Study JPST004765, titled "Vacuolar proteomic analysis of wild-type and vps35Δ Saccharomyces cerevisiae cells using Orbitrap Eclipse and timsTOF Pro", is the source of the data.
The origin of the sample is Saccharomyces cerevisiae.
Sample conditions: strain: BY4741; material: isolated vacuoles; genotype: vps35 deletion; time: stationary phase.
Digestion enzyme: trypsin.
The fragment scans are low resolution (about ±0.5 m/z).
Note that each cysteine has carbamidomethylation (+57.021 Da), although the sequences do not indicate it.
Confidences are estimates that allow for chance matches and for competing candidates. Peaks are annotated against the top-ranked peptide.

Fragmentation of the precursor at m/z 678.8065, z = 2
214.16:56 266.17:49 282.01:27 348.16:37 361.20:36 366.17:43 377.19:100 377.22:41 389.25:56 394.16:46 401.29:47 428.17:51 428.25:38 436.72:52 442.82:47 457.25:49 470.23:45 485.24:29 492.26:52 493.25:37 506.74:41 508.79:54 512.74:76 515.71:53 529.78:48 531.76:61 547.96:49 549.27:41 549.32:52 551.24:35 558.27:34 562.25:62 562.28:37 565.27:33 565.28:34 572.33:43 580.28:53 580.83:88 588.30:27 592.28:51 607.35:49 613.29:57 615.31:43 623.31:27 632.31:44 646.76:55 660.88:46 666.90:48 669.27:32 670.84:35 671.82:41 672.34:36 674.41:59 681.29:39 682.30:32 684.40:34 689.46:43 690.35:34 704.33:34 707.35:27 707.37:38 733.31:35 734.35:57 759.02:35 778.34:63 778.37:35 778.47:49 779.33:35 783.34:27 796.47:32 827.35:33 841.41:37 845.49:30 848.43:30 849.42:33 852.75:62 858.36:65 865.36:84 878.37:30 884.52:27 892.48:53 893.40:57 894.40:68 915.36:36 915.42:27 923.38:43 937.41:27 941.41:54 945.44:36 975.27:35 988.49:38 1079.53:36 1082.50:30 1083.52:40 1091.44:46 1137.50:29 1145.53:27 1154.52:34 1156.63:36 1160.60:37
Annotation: {"y6": 707.37, "y7 +A": 778.34, "y8 +S": 865.36, "b2 +NV": 214.16, "b3 +Y": 377.19, "b4 +D": 492.26, "b8": 893.40, "b10 +FN": 1154.52, "y8-NH3": 848.43, "b10-NH3": 1137.50}
Sequences that fit:
- NVYDSAQDFNAL, probable
Modified residues: none; Precursor mass error: -0.7 ppm; Share of listed intensity explained: 12%; Backbone bonds with an ion: 7 of 11; From protein: Chromatin structure-remodeling complex protein RSC8 (RSC8, P43609); Location: 233-244; Taxon: Saccharomyces cerevisiae; Cleavage: one end was not made by the enzyme; Residues whose order the peaks leave open: N1-V2, Q7-D8, F9-N10, A11-L12